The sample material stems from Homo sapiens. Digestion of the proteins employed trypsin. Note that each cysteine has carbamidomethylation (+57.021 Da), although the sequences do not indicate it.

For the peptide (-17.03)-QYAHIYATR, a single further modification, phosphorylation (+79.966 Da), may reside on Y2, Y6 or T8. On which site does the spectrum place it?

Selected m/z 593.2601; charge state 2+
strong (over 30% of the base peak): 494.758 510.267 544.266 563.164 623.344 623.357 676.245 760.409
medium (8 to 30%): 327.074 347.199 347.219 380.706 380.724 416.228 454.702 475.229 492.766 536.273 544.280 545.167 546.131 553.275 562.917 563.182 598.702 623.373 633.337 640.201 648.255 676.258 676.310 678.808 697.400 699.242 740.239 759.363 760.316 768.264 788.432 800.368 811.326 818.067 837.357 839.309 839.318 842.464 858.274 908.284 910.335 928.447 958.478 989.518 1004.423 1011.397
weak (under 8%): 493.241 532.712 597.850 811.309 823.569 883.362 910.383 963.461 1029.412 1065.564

Supporting ion data: y4 at 510.267, b4 at 563.164 and y5 at 623.357. Fit: Y2, not Y6. The fragment evidence, y4 at 510.267, b4 at 563.164 and y5 at 623.357, agrees with Y2 but not with T8. Modification site Y2, peptide (-17.03)-QY(+79.97)AHIYATR.

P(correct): 0.99
Interpreted peaks: 327.074 is a2; 347.199 is y3; 380.706 is y6++; 416.228 is y7++; 493.241 is y4-NH3; 510.267 is y4; 544.266 is precursor-H3PO4++; 546.131 is b4-NH3; 563.164 is b4; 623.357 is y5; 648.255 is a5; 676.245 is b5; 760.409 is y6; 839.309 is b6; 910.335 is b7; 1011.397 is b8